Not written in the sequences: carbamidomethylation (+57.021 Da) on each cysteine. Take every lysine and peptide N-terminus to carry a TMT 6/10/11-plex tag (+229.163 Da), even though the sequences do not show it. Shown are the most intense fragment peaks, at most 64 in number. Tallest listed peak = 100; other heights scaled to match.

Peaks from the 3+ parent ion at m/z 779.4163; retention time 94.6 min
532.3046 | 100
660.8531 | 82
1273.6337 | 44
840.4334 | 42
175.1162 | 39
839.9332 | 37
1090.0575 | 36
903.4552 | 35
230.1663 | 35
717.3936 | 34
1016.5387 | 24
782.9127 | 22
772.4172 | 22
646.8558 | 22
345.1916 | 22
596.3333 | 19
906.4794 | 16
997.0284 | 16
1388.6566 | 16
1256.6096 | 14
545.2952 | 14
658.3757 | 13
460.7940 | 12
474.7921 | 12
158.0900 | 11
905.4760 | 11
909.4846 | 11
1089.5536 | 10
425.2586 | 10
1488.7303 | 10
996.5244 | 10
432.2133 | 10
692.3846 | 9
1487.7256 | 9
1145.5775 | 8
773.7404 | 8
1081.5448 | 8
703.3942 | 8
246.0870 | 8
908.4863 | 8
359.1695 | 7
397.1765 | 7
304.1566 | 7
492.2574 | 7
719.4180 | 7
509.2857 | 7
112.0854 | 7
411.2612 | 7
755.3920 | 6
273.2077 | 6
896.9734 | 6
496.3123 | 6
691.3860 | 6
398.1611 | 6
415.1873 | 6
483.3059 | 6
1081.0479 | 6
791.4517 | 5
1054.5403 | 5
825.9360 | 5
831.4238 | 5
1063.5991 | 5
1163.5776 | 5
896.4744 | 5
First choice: DFKVDQEIMNIIQER
Confidence: 0.99
Theoretical neutral mass: 2335.2612 Da; Mass error: -14.6 ppm; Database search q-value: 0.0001; Residues whose order the peaks leave open: none
Assigned peaks:
532.3046 | 100 "b5^2"
660.8531 | 82 "b7^2"
1273.6337 | 44 "y10"
840.4334 | 42 "b10^2 isotope"
175.1162 | 39 "y1"
839.9332 | 37 "b10^2"
1090.0575 | 36 "?"
903.4552 | 35 "y7"
230.1663 | 35 "whole tag"
717.3936 | 34 "b8^2"
1016.5387 | 24 "y8"
782.9127 | 22 "b9^2"
772.4172 | 22 "y6"
646.8558 | 22 "?"
345.1916 | 22 "b1"
596.3333 | 19 "b6^2"
906.4794 | 16 "?"
997.0284 | 16 "y14^2 isotope"
1388.6566 | 16 "y11"
1256.6096 | 14 "y10-17"
545.2952 | 14 "y4"
658.3757 | 13 "y5"
460.7940 | 12 "?"
474.7921 | 12 "b4^2"
158.0900 | 11 "y1-17"
905.4760 | 11 "?"
909.4846 | 11 "?"
1089.5536 | 10 "?"
425.2586 | 10 "b3^2"
1488.7303 | 10 "y12 isotope"
996.5244 | 10 "y14^2"
432.2133 | 10 "y3"
692.3846 | 9 "?"
1487.7256 | 9 "y12"
1145.5775 | 8 "y9"
773.7404 | 8 "precursor-17^3"
1081.5448 | 8 "?"
703.3942 | 8 "?"
246.0870 | 8 "int(MN)"
908.4863 | 8 "?"
359.1695 | 7 "int(IMN)"
397.1765 | 7 "?"
304.1566 | 7 "y2"
492.2574 | 7 "b2"
719.4180 | 7 "int(FKVD)"
509.2857 | 7 "?"
112.0854 | 7 "imm. R-17"
411.2612 | 7 "?"
755.3920 | 6 "y6-17"
273.2077 | 6 "?"
896.9734 | 6 "b11^2 isotope"
496.3123 | 6 "?"
691.3860 | 6 "?"
398.1611 | 6 "?"
415.1873 | 6 "y3-17"
483.3059 | 6 "?"
1081.0479 | 6 "?"
791.4517 | 5 "?"
1054.5403 | 5 "?"
825.9360 | 5 "?"
831.4238 | 5 "b10-17^2"
1063.5991 | 5 "b5"
1163.5776 | 5 "?"
896.4744 | 5 "b11^2"

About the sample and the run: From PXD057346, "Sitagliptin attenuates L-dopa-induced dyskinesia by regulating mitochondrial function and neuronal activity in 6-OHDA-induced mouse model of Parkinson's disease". Sample: Mus musculus. The sample: run type: fraction series; material: striatum; mixed conditions: vehicle + L-dopa and sitagliptin + L-dopa; fraction: fraction 01. Enzymatic digestion was performed using trypsin. The peptide ions were fragmented by HCD; the mass spectrometer was Orbitrap Exploris 240.